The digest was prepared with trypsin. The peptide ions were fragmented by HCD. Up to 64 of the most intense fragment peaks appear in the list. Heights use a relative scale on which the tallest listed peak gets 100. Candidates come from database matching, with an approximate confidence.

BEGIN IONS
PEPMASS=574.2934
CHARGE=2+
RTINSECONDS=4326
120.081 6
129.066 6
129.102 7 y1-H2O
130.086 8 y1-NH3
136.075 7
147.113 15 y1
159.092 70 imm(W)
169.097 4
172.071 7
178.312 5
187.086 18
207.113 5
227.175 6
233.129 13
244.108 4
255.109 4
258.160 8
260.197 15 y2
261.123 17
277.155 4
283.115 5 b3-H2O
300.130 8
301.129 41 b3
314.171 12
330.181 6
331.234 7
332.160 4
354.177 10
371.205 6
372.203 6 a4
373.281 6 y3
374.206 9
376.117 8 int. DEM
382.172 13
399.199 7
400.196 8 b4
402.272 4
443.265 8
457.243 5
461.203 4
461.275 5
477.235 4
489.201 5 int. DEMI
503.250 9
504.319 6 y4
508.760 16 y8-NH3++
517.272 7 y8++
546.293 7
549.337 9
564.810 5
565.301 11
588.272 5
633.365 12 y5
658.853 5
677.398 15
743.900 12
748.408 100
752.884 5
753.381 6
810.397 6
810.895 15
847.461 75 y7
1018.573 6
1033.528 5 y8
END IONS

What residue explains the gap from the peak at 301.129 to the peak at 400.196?
The peaks are 99.067 apart, matching valine (V) with residue mass 99.068.

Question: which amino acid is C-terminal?
Lysine (K)

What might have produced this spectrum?
GGWVDEMILK 99%

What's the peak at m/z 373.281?
m/z 373.281 is identified as y3, representing the last 3 residues (ILK), charge 1+.

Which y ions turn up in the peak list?
y1, y2, y3, y4, y5, y7 and y8.

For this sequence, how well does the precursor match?
The computed m/z is 574.2944; the error is therefore -1.8 ppm.